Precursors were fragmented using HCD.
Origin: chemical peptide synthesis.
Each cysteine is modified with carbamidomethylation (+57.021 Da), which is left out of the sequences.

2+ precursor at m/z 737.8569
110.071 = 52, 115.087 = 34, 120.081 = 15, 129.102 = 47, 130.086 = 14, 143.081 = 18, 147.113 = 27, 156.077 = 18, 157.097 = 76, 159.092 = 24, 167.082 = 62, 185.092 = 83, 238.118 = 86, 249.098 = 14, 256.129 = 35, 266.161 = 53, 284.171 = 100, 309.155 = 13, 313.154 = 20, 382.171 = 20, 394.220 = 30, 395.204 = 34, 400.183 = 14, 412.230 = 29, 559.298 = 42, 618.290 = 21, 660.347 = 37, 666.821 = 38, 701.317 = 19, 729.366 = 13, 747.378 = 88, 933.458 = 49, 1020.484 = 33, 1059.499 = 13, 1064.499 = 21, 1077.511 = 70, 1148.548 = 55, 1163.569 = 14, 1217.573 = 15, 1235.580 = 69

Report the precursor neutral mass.
1473.699 Da, where the mass equals 2 times (m/z − 1.00728).

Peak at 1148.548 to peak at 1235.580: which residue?
The separation is 87.032, consistent with serine (S) at residue mass 87.032.

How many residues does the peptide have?
14 residues long.

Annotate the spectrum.
110.071 is H immonium | 115.087 is a2 | 120.081 is F immonium | 129.102 is y1-H2O | 130.086 is y1-NH3 | 143.081 is b2 | 147.113 is y1 | 157.097 is internal PS-CO | 159.092 is W immonium | 167.082 is internal PS-H2O | 185.092 is internal PS | 238.118 is internal APS-H2O | 256.129 is internal APS | 266.161 is y2-H2O | 284.171 is y2 | 309.155 is b4-H2O | 394.220 is y3-H2O | 395.204 is y3-NH3 | 400.183 is internal PSAGS | 412.230 is y3 | 559.298 is y4 | 618.290 is y11++ | 660.347 is y5 | 666.821 is y12++ | 729.366 is y6-H2O | 747.378 is y6 | 933.458 is y7 | 1020.484 is y8 | 1059.499 is y9-H2O | 1077.511 is y9 | 1148.548 is y10 | 1217.573 is y11-H2O | 1235.580 is y11

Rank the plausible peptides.
AAPSAGSWSTFQHK, 99%

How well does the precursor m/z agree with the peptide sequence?
The calculated m/z equals 737.8573; accordingly, the error equals -0.6 ppm.

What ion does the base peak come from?
The m/z 284.171 peak is y2, meaning the last 2 residues (HK), charge 1+.

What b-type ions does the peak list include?
b2.

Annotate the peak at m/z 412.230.
It is y3 at m/z 412.230: the last 3 residues (QHK), charge 1+.